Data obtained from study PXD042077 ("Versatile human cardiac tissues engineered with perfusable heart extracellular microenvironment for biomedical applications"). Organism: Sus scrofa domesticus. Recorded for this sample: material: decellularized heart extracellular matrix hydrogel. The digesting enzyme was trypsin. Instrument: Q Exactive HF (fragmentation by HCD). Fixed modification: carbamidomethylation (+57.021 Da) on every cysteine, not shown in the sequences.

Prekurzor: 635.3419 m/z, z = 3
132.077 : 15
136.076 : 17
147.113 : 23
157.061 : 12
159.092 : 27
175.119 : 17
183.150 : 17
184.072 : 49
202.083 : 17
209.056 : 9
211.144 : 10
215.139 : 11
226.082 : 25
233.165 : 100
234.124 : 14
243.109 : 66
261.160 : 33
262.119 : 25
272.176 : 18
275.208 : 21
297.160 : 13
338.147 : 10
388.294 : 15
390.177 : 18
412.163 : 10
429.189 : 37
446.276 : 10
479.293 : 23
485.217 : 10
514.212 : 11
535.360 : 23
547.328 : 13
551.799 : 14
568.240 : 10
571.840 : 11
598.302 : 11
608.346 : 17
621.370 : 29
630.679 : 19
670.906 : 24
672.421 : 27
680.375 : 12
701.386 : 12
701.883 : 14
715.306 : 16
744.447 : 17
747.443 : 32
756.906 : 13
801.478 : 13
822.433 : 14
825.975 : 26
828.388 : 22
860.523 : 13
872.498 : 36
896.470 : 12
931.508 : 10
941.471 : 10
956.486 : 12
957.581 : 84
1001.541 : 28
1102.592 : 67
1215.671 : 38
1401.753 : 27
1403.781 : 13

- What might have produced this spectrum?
  IFNQWLTEAEHFLKK
Match confidence: very strong

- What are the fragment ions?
  y1 = 147.113; imm(W) = 159.092; a2 = 233.165; b2 = 261.160; y2 = 275.208; internal AEH = 338.147; y3 = 388.294; internal FNQ = 390.177; internal NQW = 429.189; internal AEHF = 485.217; y4 = 535.360; y9++ = 551.799; y10++ = 608.346; y5 = 672.421; y11++ = 701.386; y11++ 13C = 701.883; y12-NH3++ = 756.906; y13++ = 822.433; y7 = 872.498; y8 = 1001.541; y9 = 1102.592; y10 = 1215.671; y11 = 1401.753

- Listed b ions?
  b2.

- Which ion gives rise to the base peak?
  The ion observed at m/z 233.165 is a2. It represents the first 2 residues (IF), charge 1+, minus CO.

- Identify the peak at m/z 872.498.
  m/z 872.498 is assigned as y7, that is, the last 7 residues (AEHFLKK), charge 1+.